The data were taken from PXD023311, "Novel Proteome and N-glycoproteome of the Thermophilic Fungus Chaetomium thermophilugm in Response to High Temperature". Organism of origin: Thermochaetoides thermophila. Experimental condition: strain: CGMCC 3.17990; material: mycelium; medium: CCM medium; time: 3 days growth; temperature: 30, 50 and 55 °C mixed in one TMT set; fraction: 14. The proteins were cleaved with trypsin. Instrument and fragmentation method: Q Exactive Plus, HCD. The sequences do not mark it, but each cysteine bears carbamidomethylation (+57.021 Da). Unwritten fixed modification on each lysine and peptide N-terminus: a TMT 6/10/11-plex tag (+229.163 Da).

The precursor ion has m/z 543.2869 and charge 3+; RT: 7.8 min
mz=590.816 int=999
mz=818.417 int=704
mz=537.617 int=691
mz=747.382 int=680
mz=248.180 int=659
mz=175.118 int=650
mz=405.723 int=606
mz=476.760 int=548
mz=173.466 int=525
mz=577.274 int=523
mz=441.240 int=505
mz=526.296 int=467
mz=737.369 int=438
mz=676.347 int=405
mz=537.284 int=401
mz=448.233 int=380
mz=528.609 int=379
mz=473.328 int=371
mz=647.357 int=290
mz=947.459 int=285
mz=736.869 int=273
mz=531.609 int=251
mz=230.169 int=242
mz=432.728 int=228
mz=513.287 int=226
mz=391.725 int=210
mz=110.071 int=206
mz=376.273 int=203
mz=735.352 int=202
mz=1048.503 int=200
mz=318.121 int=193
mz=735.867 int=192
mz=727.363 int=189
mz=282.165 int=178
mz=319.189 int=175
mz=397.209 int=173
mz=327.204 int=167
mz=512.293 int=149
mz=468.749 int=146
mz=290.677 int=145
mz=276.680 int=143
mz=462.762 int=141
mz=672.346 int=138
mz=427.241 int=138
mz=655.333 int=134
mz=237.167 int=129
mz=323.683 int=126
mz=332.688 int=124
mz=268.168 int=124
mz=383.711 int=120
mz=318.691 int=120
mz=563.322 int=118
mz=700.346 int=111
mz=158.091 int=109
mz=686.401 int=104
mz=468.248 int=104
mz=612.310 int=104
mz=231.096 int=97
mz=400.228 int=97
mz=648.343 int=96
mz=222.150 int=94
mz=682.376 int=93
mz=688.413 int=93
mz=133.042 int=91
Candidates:
  RGHTEAAVELCR, 99%
PTMs: only the fixed ones; Chemical formula: C64[13C]4H115N22[15N]O21S; Mass error: -4.6 ppm; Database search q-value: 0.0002; From protein: 3,4-dihydroxy-2-butanone 4-phosphate synthase (CTHT_0043900, G0S8Y7); Location: 152-163; Species: Chaetomium thermophilum; Observed mass: 1626.839 Da
Peak identities:
175.12  y1
448.23  y3
577.27  y4
676.35  y5
747.38  y6
818.42  y7
947.46  y8
1048.50  y9
222.15  b2(2+)
290.68  b3(2+)
405.72  b5(2+)
441.24  b6(2+)
476.76  b7(2+)
526.30  b8(2+)
590.82  b9(2+)
647.36  b10(2+)
727.36  b11(2+)
158.09  y1-NH3
318.12  y2-NH3
563.32  b3-NH3
282.17  b3-NH3(2+)
332.69  b4-NH3(2+)
397.21  b5-NH3(2+)
432.73  b6-NH3(2+)
468.25  b7-NH3(2+)
537.28  precursor-H2O(3+)
537.62  precursor-NH3(3+)
231.10  internal TE
110.07  immonium H
133.04  immonium C(cam)
230.17  intact tag